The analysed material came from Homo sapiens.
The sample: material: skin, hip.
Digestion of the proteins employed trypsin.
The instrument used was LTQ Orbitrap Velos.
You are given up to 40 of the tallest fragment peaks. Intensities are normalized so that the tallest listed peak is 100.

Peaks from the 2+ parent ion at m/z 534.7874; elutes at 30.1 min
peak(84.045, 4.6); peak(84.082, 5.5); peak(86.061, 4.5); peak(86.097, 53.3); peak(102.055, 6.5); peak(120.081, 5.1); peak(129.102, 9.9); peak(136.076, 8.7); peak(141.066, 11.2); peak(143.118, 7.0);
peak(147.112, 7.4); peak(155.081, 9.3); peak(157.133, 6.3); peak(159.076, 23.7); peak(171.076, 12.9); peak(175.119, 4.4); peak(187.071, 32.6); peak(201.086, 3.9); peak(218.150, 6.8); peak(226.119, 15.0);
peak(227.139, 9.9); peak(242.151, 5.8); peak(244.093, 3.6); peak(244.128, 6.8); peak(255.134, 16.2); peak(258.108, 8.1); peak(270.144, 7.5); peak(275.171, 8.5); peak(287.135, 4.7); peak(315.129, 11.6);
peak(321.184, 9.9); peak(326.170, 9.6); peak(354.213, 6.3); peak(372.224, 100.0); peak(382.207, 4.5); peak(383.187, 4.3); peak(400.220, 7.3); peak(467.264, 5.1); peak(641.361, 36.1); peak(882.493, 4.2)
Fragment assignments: 147.112 -> y1 | 218.150 -> y2 | 275.171 -> y3 | 372.224 -> y4 | 641.361 -> y7 | 321.184 -> y7++ | 187.071 -> b2 | 258.108 -> b3 | 315.129 -> b4 | 129.102 -> y1-H2O | 354.213 -> y4-H2O | 159.076 -> a2 | 287.135 -> a4 | 155.081 -> int(PG) | 171.076 -> int(P(+15.99)G) | 201.086 -> int(EA) | 226.119 -> int(PGA) | 227.139 -> int(IP(+15.99)) | 242.151 -> int(AGI) | 270.144 -> int(P(+15.99)GV) | 84.045 -> imm. E-H2O | 84.082 -> imm. K-NH3 | 86.097 -> imm. L/I | 102.055 -> imm. E
Potential peptides: {"GEAGIP(+15.99)GVPGAK": "70%"}
Precursor neutral mass: 1067.560 Da